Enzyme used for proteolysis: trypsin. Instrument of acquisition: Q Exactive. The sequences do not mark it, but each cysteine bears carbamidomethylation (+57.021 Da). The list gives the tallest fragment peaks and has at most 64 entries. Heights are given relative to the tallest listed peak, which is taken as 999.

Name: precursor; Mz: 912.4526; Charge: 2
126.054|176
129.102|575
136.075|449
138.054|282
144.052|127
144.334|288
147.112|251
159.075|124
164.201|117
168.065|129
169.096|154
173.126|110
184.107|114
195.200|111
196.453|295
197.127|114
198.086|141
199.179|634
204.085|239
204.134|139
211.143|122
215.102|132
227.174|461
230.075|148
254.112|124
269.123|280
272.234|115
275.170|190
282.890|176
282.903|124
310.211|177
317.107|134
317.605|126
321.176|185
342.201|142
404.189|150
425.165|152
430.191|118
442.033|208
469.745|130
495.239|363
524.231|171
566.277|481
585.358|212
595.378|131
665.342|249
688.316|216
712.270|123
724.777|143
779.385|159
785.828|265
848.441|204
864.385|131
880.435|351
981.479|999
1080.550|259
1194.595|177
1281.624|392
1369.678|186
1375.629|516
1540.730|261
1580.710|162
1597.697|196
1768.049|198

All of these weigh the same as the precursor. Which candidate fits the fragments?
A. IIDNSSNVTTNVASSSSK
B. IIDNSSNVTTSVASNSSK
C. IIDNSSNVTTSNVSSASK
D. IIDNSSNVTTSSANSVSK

A, peptide IIDNSSNVTTNVASSSSK.

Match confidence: 0.99
Labelled peaks:
129.102: y1-H2O
147.112: y1
199.179: a2
227.174: b2
317.107: int(DNS)
321.176: y3
342.201: b3
430.191: int(IDNS)
495.239: y5
566.277: y6
665.342: y7
779.385: y8
880.435: y9
981.479: y10
1080.550: y11
1194.595: y12
1281.624: y13
1580.710: y16-NH3